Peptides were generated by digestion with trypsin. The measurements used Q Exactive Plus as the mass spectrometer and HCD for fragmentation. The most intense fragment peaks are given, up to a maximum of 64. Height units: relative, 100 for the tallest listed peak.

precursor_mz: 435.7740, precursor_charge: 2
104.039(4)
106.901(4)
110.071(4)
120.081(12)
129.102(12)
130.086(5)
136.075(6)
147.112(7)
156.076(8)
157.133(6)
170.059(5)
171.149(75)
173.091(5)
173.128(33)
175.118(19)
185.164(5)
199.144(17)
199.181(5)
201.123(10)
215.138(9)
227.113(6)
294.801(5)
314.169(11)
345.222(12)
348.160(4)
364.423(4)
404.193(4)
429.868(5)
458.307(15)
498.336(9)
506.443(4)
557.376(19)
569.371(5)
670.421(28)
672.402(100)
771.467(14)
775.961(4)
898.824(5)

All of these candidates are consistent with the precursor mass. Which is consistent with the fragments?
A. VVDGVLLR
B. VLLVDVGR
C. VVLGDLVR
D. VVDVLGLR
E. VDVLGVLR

D, peptide VVDVLGLR.

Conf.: 99%
Assignments: 171.149 (a2) | 175.118 (y1) | 199.144 (b2) | 314.169 (b3) | 345.222 (y3) | 458.307 (y4) | 557.376 (y5) | 672.402 (y6) | 771.467 (y7)